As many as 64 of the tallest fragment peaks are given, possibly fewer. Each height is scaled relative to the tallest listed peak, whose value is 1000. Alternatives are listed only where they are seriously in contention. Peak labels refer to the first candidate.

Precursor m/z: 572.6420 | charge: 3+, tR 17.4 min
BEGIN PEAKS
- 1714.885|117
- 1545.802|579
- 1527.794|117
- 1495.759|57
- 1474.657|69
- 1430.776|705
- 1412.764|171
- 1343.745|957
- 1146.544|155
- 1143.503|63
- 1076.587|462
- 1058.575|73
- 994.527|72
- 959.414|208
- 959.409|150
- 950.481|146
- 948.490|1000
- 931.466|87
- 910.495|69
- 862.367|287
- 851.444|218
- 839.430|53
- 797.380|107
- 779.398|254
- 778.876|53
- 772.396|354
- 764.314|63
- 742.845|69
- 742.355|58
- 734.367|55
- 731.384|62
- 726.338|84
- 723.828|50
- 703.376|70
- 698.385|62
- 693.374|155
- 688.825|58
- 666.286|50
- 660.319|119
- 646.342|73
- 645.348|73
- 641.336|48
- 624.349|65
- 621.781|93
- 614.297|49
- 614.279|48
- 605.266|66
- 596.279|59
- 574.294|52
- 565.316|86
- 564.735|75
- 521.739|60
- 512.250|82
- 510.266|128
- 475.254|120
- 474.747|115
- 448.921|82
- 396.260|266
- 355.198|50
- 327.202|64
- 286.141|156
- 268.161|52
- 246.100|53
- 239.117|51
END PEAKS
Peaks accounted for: 565.316: y4, 693.374: y5 +Q, 851.444: y7 +AS, 948.490: y8 +P, 474.747: y8 2+, 1076.587: y9 +K, 1343.745: y12 +PGL, 1430.776: y13 +S, 1545.802: y14 +D, 286.141: b2 +(cam)-ID, 931.466: y8-NH3, 1058.575: y9-H2O, 1412.764: y13-H2O, 1527.794: y14-H2O, 355.198: int. SPGL, 396.260: int. PGLK, 512.250: int. PASQQ
Top candidate: (cam)-IDSPGLKPASQQVYR
Estimated confidence: 0.70
Runners-up: ID(cam)SPGLKPASQQVYR (confidence 0.15)
The site of the modification is ambiguous.
Protein: Zona occludens protein 1 (Tjp1, B9EHJ3)
Position in protein: 910-924
Taxon: Mus musculus

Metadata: Species of origin: Mus musculus. Sample details: material: bone marrow myeloma cells; treatment: immunoprecipitation with anti-YBX1 antibody; extract: YBX1 immunoprecipitate, in-gel trypsin digest. Cleavage enzyme: trypsin. Peptides were fragmented with CID and the spectra were recorded on Q Exactive HF.